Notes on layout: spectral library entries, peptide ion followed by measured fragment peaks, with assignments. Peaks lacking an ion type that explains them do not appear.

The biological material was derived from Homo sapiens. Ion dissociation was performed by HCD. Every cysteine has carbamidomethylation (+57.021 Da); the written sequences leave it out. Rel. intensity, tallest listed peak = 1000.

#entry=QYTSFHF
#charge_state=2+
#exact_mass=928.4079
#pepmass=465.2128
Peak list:
110.072   1000 = Imm-H
120.081   291 = Imm-F
136.076   440 = Imm-Y
166.087   71 = y1+
264.136   161 = a2+
274.120   185 = b2-H2O+
275.101   68 = b2-NH3+
285.136   335 = y2-H2O+
303.146   717 = y2+
319.653   19 = y5++
354.156   94 = internal SFH-H2O
372.168   156 = internal SFH
373.667   111 = b6-H2O++
375.168   62 = b3-H2O+
376.149   79 = b3-NH3+
382.673   85 = b6++
450.214   145 = y3+
456.208   226 = p-H2O++
456.709   239 = p-H2O++ iso1
462.199   92 = b4-H2O+
473.217   94 = internal TSFH
519.236   17 = y4-H2O+
537.249   266 = y4+
609.269   173 = b5-H2O+
620.290   39 = y5-H2O+
638.296   257 = y5+
746.337   16 = b6-H2O+
801.367   17 = y6+
//
Conf.: 99%

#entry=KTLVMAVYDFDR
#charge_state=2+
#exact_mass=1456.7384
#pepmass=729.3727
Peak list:
120.080   27 = Imm-F
136.075   189 = Imm-Y
171.112   32 = internal AV
175.118   517 = y1+
185.165   30 = internal LV-CO
187.143   127 = internal TL-CO
212.138   60 = b2-H2O+
213.122   42 = b2-NH3+
213.159   33 = internal LV
215.138   161 = internal TL
230.149   116 = b2+
302.152   44 = internal VMA
314.207   37 = internal TLV
326.206   35 = b3-NH3+
414.305   49 = a4+
420.185   41 = y3-NH3+
424.292   33 = b4-H2O+
437.212   717 = y3+
442.299   53 = b4+
535.214   31 = y4-NH3+
552.238   48 = y4+
715.301   311 = y5+
743.447   60 = b7+
814.367   375 = y6+
885.409   567 = y7+
1016.447   1000 = y8+
1115.512   496 = y9+
1228.603   363 = y10+
1329.647   320 = y11+
//
Conf.: 99%

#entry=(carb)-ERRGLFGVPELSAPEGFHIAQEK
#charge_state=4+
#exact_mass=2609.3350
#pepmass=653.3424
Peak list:
110.072   171 = Imm-H
120.082   298 = Imm-F
129.103   231 = y1-H2O+
147.114   114 = y1+
173.130   75 = internal LS-CO
199.109   375 = internal PE-CO
201.124   81 = internal LS
227.104   860 = internal PE
233.166   138 = internal LF-CO
234.125   74 = b3-H2O++
251.152   67 = internal HI
261.161   201 = internal LF
340.189   281 = internal PEL
363.204   75 = y6++
427.223   71 = internal PELS
430.234   103 = b7++
475.255   186 = y4+
498.256   135 = internal PELSA
551.618   780 = y15+++
578.297   884 = y10++
588.335   121 = y5+
613.814   239 = y11++
657.329   335 = y12++
681.341   69 = internal PEGFHI
713.874   340 = y13++
725.396   128 = y6+
778.395   139 = y14++
826.923   336 = y15++
859.447   810 = b7+
929.489   189 = y8+
958.516   1000 = b8+
1155.583   573 = y10+
1226.624   103 = y11+
1313.655   112 = y12+
//
Conf.: 90%

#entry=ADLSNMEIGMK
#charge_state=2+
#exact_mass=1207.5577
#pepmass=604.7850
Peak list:
84.045   14 = Imm-E-H2O
84.081   67 = Imm-K-NH3
86.097   1000 = Imm-L/I
87.055   25 = Imm-N
88.039   20 = Imm-D
102.055   21 = Imm-E
104.053   44 = Imm-M
129.102   116 = y1-H2O+
130.086   67 = y1-NH3+
147.112   158 = y1+
159.076   151 = a2+
173.128   50 = internal LS-CO
183.112   14 = internal LS-H2O
187.071   184 = b2+
201.123   167 = internal LS
202.082   57 = internal SN
229.117   27 = internal DL
246.090   46 = internal NM
261.090   34 = internal ME
272.159   18 = a3+
278.152   56 = y2+
282.144   14 = b3-H2O+
298.140   24 = internal DLS-H2O
300.155   58 = b3+
315.165   22 = internal LSN
316.148   16 = internal DLS
333.122   36 = internal SNM
335.174   270 = y3+
369.175   23 = b4-H2O+
375.133   43 = internal NME
387.186   18 = b4+
448.258   179 = y4+
462.164   63 = internal SNME
559.291   32 = y5-H2O+
577.300   87 = y5+
614.261   14 = b6-H2O+
632.272   24 = b6+
708.340   91 = y6+
805.352   19 = y7-NH3+
822.383   123 = y7+
891.404   15 = y8-H2O+
892.396   22 = y8-NH3+
909.414   260 = y8+
1022.503   39 = y9+
//
Conf.: 99%